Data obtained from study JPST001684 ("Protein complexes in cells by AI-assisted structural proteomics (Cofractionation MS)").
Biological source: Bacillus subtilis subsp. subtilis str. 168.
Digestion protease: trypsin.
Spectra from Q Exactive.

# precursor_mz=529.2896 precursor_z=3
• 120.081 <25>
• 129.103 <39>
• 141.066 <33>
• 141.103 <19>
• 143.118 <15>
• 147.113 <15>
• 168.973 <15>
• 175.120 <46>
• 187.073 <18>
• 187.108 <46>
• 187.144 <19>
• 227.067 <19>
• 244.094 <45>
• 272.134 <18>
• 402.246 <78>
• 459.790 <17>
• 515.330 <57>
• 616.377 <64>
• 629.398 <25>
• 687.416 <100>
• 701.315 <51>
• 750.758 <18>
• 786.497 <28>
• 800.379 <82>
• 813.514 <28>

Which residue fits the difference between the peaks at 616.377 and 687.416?
Here the gap is 71.039, a match for alanine (A) with its residue mass of 71.037.

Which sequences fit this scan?
- NKDVEDVVATILNR	high, 98%

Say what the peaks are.
175.120 -> y(1); 272.134 -> y(2)-NH3; 402.246 -> y(3); 515.330 -> y(4); 616.377 -> y(5); 687.416 -> y(6); 701.315 -> b(6); 800.379 -> b(7)

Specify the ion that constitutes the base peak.
The ion y(6) accounts for m/z 687.416: the last 6 residues (ATILNR), charge 1+.